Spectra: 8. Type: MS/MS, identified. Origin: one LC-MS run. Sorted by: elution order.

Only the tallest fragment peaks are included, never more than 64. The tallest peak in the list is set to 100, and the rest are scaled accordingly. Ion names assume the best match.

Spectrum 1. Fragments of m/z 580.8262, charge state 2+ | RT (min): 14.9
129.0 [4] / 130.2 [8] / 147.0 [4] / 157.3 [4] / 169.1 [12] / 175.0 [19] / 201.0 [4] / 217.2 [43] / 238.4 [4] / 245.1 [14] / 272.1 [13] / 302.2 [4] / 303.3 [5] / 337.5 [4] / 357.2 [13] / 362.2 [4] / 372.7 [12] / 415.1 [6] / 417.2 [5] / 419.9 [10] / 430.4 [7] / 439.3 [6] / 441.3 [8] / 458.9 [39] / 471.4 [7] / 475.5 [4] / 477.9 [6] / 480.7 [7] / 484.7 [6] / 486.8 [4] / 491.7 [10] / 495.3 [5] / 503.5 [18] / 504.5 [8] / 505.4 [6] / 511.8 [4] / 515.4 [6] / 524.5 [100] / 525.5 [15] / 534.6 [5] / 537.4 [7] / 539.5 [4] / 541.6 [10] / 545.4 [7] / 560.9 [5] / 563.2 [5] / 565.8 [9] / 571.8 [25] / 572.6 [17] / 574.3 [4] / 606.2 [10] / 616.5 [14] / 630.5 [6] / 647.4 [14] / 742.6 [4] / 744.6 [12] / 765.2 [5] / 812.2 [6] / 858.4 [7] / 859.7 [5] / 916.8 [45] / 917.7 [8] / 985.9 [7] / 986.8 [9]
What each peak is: 175.0 (y1 +R), 303.3 (y2 +K), 503.5 (y4 +EA), 616.5 (y5 +I), 744.6 (y6 +K), 916.8 (y8 +GD), 458.9 (y8 2+), 524.5 (y9 2+ +M), 245.1 (b2 +IM), 302.2 (b3 +G), 417.2 (b4 +D), 545.4 (b5 +K), 858.4 (b8 +IEA), 986.8 (b9 +K), 157.3 (y1-H2O), 217.2 (a2), 630.5 (a6), 571.8 (precursor-H2O 2+), 504.5 (y4 13C), 917.7 (y8 13C)
Top candidate: IMGDKIEAKR (prob. 99%)
Modifications: none
Elemental formula: C49H89N15O15S
Intensity explained: 55%
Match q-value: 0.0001
Protein: Biotin carboxylase (accC, A0A1S1P342)

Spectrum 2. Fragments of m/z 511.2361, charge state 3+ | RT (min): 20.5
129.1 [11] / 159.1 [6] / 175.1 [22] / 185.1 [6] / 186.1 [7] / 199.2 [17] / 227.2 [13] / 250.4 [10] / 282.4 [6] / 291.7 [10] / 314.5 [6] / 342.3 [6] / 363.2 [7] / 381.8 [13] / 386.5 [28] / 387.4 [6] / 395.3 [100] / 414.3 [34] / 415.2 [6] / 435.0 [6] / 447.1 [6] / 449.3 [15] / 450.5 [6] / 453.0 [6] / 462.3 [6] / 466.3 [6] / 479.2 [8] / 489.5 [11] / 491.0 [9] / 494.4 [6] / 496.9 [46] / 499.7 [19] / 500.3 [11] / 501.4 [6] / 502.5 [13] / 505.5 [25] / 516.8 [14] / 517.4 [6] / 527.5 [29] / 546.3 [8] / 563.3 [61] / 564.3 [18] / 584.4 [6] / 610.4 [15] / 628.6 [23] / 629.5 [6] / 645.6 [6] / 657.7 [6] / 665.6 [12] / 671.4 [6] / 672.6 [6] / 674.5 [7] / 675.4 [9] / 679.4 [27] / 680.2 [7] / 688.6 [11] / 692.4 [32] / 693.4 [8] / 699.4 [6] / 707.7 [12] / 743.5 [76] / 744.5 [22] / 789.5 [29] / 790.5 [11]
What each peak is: 175.1 (y1 +R), 449.3 (y3 +C[Carbamidomethyl]N), 563.3 (y4 +N), 692.4 (y5 +E), 789.5 (y6 +P), 395.3 (y6 2+), 453.0 (y7 2+ +D), 414.3 (b4), 527.5 (b5 +L), 628.6 (b6 +T), 743.5 (b7 +D), 679.4 (b12 2+), 674.5 (y5-H2O), 675.4 (y5-NH3), 610.4 (b6-H2O), 505.5 (precursor-H2O 3+), 415.2 (b4 13C), 564.3 (y4 13C), 629.5 (b6 13C), 693.4 (y5 13C), 744.5 (b7 13C), 790.5 (y6 13C)
Top candidate: ARADLTDPENC[Carbamidomethyl]NR (prob. 99%)
Modifications: carbamidomethylation on C11
Elemental formula: C59H98N22O24S
Intensity explained: 58%
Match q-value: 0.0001

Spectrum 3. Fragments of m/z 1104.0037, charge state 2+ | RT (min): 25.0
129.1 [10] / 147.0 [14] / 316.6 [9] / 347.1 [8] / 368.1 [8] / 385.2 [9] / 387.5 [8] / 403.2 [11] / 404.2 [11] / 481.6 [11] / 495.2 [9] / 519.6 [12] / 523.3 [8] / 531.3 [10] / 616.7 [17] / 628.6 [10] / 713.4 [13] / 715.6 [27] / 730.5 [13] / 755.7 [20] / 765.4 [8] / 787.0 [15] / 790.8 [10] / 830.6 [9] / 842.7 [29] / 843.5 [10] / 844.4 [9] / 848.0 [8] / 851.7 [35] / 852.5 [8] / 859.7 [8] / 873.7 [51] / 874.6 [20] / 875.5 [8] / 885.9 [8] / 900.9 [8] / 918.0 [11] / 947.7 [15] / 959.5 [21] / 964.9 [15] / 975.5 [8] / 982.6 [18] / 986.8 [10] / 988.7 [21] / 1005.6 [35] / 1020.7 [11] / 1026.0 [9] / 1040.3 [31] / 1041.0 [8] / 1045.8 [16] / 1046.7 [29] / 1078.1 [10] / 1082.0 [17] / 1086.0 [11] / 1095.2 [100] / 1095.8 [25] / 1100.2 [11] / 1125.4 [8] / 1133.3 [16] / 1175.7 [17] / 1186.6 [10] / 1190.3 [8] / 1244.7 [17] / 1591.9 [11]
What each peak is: 616.7 (y5), 873.7 (y7 +QE), 986.8 (y8 +I), 1244.7 (y10 +EE), 787.0 (y13 2+ +EKA), 851.7 (y14 2+ +E), 959.5 (y16 2+ +TD), 1591.9 (b14), 982.6 (b17 2+ +SRE), 129.1 (y1-H2O), 1095.2 (precursor-H2O 2+)
Top candidate: SSDTDEEKAEEIQESREPK (prob. 95%)
Modifications: none
Elemental formula: C88H143N25O41
Intensity explained: 30%
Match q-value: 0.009
Protein: Photosystem reaction center subunit H (BK022_23265, A0A1S1P1D8)

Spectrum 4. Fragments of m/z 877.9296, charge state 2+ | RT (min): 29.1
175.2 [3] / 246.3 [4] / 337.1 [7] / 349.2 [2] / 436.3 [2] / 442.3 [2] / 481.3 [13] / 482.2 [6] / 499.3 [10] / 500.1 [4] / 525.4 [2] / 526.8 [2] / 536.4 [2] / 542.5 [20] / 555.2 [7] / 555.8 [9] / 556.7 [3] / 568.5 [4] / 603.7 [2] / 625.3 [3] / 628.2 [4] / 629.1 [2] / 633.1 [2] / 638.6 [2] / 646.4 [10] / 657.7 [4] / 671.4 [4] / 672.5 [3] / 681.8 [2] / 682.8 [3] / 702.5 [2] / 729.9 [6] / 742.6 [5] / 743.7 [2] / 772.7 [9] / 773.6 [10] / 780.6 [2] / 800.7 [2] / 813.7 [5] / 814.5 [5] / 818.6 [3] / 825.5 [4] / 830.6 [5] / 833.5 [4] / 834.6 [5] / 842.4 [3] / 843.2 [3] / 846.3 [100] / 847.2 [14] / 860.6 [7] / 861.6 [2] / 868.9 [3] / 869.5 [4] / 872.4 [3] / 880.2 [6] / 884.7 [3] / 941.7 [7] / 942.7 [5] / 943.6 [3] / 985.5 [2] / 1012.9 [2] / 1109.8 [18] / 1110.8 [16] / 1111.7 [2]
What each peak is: 246.3 (y2 +RA), 542.5 (y5 +PAK), 671.4 (y6 +E), 742.6 (y7 +A), 813.7 (y8 +A), 884.7 (y9 +A), 941.7 (y10 +G), 1109.8 (y12 +PA), 555.8 (y12 2+), 442.3 (b5), 499.3 (b6 +G), 646.4 (b7 +M[Oxidation]), 814.5 (b9 +PA), 525.4 (y5-NH3), 481.3 (b6-H2O), 743.7 (y7 13C), 942.7 (y10 13C), 1110.8 (y12 13C)
Top candidate: [Gln->pyro-Glu]-QVSGSGM[Oxidation]PAGAAAEPAKRA (prob. 99%)
Modifications: cyclisation to pyroglutamate on the N-terminus and oxidation on M7
Elemental formula: C72H119N23O26S
Intensity explained: 34%
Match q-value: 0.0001

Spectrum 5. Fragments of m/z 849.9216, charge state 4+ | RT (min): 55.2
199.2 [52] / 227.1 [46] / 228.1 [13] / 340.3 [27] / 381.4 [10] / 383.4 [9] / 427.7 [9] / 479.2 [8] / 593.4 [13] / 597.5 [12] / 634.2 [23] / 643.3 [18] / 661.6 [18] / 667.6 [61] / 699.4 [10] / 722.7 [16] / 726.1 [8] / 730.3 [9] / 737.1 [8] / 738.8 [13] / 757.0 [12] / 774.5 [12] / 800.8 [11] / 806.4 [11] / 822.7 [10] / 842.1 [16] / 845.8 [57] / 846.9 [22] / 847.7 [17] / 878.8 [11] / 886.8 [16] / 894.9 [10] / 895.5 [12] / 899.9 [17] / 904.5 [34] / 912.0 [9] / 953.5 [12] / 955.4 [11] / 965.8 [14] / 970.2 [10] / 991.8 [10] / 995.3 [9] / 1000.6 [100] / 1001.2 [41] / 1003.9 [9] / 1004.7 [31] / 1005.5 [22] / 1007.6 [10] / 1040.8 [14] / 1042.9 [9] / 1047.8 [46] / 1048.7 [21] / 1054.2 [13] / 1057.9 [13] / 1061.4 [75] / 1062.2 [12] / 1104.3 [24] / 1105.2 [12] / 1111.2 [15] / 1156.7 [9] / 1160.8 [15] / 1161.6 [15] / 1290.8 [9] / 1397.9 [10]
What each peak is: 953.5 (y9), 1290.8 (y12 +IHS), 1000.6 (y19 2+), 667.6 (y19 3+), 1156.7 (y23 2+), 894.9 (y26 3+ +RLT), 965.8 (y28 3+ +PD), 1061.4 (y31 3+ +GTE), 1397.9 (b14), 1054.2 (b21 2+), 845.8 (precursor-H2O 4+)
Top candidate: NTGTEPDRLTGAAIPQAGRAEIHSMTTEGGVMK (prob. 90%)
Modifications: none
Elemental formula: C140H234N44O50S2
Intensity explained: 30%
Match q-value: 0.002
Protein: DUF1775 domain-containing protein (KEC54_08050, A0AAX3WMQ2)

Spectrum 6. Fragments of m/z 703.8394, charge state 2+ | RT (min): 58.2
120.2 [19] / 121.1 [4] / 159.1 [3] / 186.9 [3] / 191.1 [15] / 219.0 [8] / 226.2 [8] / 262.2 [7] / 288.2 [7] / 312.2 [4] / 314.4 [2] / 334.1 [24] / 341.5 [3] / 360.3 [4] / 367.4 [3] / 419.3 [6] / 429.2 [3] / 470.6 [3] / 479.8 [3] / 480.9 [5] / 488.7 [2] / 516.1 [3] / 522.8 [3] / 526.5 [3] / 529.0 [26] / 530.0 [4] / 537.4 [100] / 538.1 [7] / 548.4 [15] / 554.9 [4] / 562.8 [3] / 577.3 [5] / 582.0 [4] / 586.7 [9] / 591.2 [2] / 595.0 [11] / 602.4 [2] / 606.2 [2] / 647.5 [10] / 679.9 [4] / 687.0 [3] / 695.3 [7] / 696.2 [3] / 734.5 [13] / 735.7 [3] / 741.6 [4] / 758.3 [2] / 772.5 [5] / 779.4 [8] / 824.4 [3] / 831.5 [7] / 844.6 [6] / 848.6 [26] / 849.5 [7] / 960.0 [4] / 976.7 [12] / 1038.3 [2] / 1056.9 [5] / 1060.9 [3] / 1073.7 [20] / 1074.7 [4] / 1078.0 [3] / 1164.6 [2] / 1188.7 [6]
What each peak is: 288.2 (y2 +LR), 419.3 (y3 +M), 548.4 (y4 +E), 647.5 (y5 +V), 734.5 (y6 +S), 848.6 (y7 +N), 976.7 (y8 +Q), 1073.7 (y9 +P), 537.4 (y9 2+), 1188.7 (y10 +D), 595.0 (y10 2+), 219.0 (b2 +FA), 334.1 (b3 +D), 191.1 (a2), 849.5 (y7 13C), 1074.7 (y9 13C)
Top candidate: FADPQNSVEMLR (prob. 99%)
Modifications: none
Elemental formula: C60H95N17O20S
Intensity explained: 55%
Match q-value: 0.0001

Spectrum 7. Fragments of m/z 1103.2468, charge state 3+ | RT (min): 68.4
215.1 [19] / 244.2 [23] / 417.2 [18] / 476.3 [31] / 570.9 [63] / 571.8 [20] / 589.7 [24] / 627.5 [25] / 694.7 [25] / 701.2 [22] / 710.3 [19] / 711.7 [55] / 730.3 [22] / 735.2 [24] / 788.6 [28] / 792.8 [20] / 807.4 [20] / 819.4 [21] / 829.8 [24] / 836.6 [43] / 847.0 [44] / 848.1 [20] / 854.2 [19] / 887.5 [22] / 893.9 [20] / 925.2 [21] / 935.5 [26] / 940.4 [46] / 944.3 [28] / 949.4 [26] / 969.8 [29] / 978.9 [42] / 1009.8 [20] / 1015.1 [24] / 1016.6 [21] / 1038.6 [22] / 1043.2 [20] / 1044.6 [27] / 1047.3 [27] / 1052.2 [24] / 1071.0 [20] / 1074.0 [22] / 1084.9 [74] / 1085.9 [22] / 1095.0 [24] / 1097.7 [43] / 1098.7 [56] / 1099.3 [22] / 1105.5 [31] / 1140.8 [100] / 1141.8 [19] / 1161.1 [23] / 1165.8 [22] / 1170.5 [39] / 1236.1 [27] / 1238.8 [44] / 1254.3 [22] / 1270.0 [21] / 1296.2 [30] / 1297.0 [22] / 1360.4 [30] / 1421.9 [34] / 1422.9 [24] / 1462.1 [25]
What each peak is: 730.3 (y7), 1140.8 (y11), 570.9 (y11 2+), 627.5 (y12 2+ +L), 1421.9 (y14 +PA), 711.7 (y14 2+), 836.6 (y16 2+ +SY), 978.9 (y18 2+ +WV), 1170.5 (y22 2+), 1238.8 (y23 2+ +H), 1296.2 (y24 2+ +D), 1360.4 (y25 2+ +K), 476.3 (b5), 819.4 (b15 2+), 944.3 (b17 2+ +SY), 1084.9 (b20 2+ +PAL), 1097.7 (precursor-H2O 3+), 1141.8 (y11 13C), 1422.9 (y14 13C)
Top candidate: AVAAYLKDHPAVDWVSYPALPGQKGEALANR (prob. 90%)
Modifications: none
Elemental formula: C151H231N41O43
Intensity explained: 41%
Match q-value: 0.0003

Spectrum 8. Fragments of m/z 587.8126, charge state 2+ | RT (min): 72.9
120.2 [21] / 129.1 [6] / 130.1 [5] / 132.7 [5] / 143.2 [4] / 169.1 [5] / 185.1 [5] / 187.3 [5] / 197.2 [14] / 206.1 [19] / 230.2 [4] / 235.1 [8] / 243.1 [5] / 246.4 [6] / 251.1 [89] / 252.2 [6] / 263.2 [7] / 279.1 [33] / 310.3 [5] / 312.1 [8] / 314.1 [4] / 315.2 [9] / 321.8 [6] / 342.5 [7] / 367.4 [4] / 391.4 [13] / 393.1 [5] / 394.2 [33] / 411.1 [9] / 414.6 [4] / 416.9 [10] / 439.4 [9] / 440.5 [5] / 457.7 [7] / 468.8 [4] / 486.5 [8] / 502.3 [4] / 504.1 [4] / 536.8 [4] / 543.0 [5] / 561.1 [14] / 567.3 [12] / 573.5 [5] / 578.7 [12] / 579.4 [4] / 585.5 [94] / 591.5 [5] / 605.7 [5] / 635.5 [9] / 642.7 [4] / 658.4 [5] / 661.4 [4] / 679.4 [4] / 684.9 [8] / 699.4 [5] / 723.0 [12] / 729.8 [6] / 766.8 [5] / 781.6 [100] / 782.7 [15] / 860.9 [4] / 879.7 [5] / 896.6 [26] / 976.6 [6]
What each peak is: 585.5 (y5), 781.6 (y7 +PV), 391.4 (y7 2+), 896.6 (y8 +D), 279.1 (b2 +MF), 394.2 (b3 +D), 879.7 (y8-NH3), 251.1 (a2), 578.7 (precursor-H2O 2+), 120.2 (immonium F), 782.7 (y7 13C)
Top candidate: MFDPVPVLEK (prob. 90%)
Modifications: none
Elemental formula: C55H87N11O15S
Intensity explained: 56%
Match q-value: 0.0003
Protein: Bifunctional uridylyltransferase/uridylyl-removing enzyme (glnD, A0AAX3WG94)

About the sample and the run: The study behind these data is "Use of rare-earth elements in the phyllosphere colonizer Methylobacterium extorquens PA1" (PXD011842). This sample is of Methylorubrum extorquens PA1 origin. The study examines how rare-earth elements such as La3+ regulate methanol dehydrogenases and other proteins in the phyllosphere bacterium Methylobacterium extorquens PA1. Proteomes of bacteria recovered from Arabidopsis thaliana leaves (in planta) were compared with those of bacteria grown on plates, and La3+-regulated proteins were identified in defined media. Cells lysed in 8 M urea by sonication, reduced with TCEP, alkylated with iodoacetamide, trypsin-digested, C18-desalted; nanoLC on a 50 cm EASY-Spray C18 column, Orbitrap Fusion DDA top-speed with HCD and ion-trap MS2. For digestion, trypsin was used. Peptides were fragmented with HCD and the spectra were recorded on Orbitrap Fusion. MS2 resolution: low (0.5 m/z tolerance).